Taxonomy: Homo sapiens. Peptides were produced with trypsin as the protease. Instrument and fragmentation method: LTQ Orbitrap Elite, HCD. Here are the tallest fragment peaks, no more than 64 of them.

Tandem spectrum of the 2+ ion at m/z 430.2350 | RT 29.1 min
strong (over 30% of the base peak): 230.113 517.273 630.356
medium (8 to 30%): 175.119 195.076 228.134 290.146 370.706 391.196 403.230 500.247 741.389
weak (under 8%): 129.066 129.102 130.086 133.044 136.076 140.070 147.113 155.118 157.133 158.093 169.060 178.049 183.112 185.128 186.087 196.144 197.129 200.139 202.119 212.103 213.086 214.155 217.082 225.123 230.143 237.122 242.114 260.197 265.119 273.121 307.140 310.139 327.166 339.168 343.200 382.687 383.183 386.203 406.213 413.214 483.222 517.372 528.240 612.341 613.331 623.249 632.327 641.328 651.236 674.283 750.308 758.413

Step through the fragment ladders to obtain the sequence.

With a charge of 2+, the precursor at m/z 430.2350 amounts to 858.455 Da as a neutral molecule.

From the C-terminus, the y series, with water plus one proton (19.018) as its origin:
y1 175.119: +156.101 = R
y2 290.146: +115.027 = D
y3 403.230: +113.084 = L/I
y4 517.273: +114.043 = N
y5 630.356: +113.083 = L/I
y6 758.413: +128.057 = Q
What remains between the final y ion and the whole peptide (MH+)? 101.05 = T

b ions, from the N-terminus, starting at a proton (1.007):
b2 230.113: +229.106 = possibly Q + T (order not shown)
b3 343.200: +113.087 = L/I

The match is the peptide TQLNLDR. Its calculated mass is 858.456 Da. Telling L from I takes more than these masses.

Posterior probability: 99%
Annotation:
ion	m/z
y1	175.119
y2	290.146
y3	403.230
y4	517.273
y5	630.356
y6	758.413
b2	230.113
b3	343.200
y1-NH3	158.093
y2-NH3	273.121
y3-NH3	386.203
y4-NH3	500.247
y5-H2O	612.341
y5-NH3	613.331
y6-NH3	741.389
y6-H2O²⁺	370.706
b2-H2O	212.103
b2-NH3	213.086
a2	202.119
int(LN-CO)	200.139
int(LN)	228.134